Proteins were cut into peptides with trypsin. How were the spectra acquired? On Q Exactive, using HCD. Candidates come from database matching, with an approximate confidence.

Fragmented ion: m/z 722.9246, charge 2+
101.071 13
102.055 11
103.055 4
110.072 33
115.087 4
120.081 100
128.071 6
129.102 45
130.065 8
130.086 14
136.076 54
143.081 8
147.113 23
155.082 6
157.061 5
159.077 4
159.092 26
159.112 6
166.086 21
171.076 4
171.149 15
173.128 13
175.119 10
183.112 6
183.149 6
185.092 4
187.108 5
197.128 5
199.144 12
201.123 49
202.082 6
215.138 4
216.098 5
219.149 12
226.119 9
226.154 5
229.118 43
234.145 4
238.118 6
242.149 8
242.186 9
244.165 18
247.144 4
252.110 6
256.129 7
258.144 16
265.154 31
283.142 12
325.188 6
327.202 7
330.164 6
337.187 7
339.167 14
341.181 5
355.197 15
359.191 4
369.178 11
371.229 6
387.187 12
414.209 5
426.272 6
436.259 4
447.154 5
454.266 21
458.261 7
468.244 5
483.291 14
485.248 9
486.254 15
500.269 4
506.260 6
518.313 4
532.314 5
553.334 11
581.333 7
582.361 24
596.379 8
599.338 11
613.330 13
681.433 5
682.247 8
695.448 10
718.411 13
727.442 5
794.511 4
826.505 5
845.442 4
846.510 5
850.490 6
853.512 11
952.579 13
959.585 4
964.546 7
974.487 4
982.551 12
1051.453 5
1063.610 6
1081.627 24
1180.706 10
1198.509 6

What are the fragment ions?
E immonium (102.06); F immonium (120.08); y1 (166.09); a2 (201.12); b2 (229.12); int. PGT-H2O (238.12); y2-H2O (247.14); int. PGT (256.13); int. TGV (258.14); y2 (265.15); b3 (330.16); int. PGTV (355.20); a4 (359.19); b4-H2O (369.18); int. TGVL (371.23); b4 (387.19); int. PGTVV (454.27); a5 (458.26); b5-H2O (468.24); b5 (486.25); b11-H2O(2+) (532.31); int. PGTVVV (553.33); b6-H2O (581.33); b6 (599.34); y7 (718.41); b7 (727.44); y8 (846.51); y9 (959.59); b10-H2O (964.55); b10 (982.55); b11-H2O (1063.61); b11 (1081.63); b12 (1180.71)

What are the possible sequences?
VETGVLKPGTVVVF [99%]

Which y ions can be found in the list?
y1, y2, y7, y8 and y9.

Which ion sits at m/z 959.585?
m/z 959.585 = y9; the last 9 residues (LKPGTVVVF), charge 1+.

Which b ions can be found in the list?
b2, b3, b4, b5, b6, b7, b10, b11 and b12.

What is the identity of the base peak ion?
The ion F immonium gives the peak at m/z 120.081; it corresponds to the immonium ion of phenylalanine.